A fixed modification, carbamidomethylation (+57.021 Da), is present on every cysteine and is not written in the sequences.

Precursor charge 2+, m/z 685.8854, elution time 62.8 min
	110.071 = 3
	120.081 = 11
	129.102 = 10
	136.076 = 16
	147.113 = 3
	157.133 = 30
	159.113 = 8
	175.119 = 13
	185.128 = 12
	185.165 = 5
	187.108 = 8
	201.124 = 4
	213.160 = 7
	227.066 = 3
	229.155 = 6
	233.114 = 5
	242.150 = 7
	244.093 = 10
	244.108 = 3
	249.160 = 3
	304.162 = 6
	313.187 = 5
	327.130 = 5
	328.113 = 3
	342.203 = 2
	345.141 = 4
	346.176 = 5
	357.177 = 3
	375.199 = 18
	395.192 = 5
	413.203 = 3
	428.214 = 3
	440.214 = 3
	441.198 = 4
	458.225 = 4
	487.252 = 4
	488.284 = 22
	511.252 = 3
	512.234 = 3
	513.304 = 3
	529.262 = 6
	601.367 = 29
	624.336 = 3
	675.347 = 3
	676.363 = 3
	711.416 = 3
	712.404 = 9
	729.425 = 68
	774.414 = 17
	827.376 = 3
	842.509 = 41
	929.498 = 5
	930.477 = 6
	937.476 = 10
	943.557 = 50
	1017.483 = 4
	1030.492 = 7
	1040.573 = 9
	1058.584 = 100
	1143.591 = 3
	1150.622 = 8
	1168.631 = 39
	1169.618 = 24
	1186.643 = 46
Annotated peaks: 175.119 (y1), 304.162 (y2), 375.199 (y3), 488.284 (y4), 601.367 (y5), 729.425 (y6), 842.509 (y7), 943.557 (y8), 1058.584 (y9), 1186.643 (y10), 185.128 (b2), 313.187 (b3), 428.214 (b4), 529.262 (b5), 711.416 (y6-H2O), 712.404 (y6-NH3), 1040.573 (y9-H2O), 1168.631 (y10-H2O), 1169.618 (y10-NH3), 511.252 (b5-H2O), 512.234 (b5-NH3), 624.336 (b6-H2O), 157.133 (a2), 242.150 (internal LQ), 244.093 (internal QD), 327.130 (internal QDT-H2O), 345.141 (internal QDT), 357.177 (internal LQD), 458.225 (internal LQDT)
Interpretation: ALQDTIQIIAER
Conf.: confident
Modified residues: none
Chemical formula: C59H103N17O20
Bond coverage: 10 of 11
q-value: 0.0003
Observed mass: 1369.756 Da
Stretches of unproven order: A1-L2

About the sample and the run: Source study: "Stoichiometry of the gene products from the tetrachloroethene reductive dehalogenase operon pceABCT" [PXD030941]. Digestion of the proteins employed trypsin. MS used: Orbitrap Exploris 480.